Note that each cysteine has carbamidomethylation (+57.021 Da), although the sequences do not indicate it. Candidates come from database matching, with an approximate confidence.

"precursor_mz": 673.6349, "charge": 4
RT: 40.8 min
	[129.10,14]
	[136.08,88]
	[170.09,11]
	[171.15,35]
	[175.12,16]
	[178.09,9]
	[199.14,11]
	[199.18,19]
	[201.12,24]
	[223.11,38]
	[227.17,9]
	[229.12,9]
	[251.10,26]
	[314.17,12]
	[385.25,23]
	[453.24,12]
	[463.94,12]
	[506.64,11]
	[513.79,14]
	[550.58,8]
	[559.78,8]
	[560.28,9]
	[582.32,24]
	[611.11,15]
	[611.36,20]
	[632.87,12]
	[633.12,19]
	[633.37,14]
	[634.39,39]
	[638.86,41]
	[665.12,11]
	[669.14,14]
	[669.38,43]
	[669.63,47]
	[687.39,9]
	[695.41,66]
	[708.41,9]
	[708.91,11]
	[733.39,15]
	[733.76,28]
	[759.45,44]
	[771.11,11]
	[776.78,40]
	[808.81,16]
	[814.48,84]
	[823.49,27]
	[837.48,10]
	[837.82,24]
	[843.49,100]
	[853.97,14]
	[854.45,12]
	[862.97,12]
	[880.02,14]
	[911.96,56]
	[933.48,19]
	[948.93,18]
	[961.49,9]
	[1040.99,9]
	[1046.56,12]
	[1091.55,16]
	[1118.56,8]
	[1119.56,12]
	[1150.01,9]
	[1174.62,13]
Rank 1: YSLEQRGVLQKLIHHRKETLSR, near certain
Modified residues: none
Elemental formula: C118H199N39O33
Calculated mass: 2690.5093 Da
Precursor error: +0.5 ppm
Backbone bonds with an ion: 12 of 21
Source protein: NCK-interacting protein with SH3 domain (NCKIPSD, Q9NZQ3)
Species: Homo sapiens
Observed mass: 2690.510 Da
What each peak is:
y21³⁺: 843.49
imm Y: 136.08
y20³⁺: 814.48
y11²⁺: 695.41
prec-NH3⁴⁺ iso1: 669.63
y12²⁺: 759.45
prec-NH3⁴⁺: 669.38
y10²⁺: 638.86
y19³⁺: 776.78
a2: 223.11
y18³⁺: 733.76
y13²⁺: 823.49
b2: 251.10
internal-SL: 201.12
y9²⁺: 582.32
y20⁴⁺ iso1: 611.36
b8: 933.48
internal-LI-CO: 199.18
y21⁴⁺ iso1: 633.12
y1: 175.12
y20⁴⁺: 611.11
y8²⁺: 513.79
y14²⁺: 880.02
y21⁴⁺ iso2: 633.37
prec-H2O⁴⁺: 669.14
b10: 1174.62
y21⁴⁺: 632.87
y11³⁺: 463.94
b9: 1046.56
b12²⁺ iso1: 708.91
y12³⁺: 506.64
b12²⁺: 708.41
internal-LI: 227.17

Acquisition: Organism of origin: Homo sapiens. Digestion enzyme: trypsin. Fragmentation = HCD.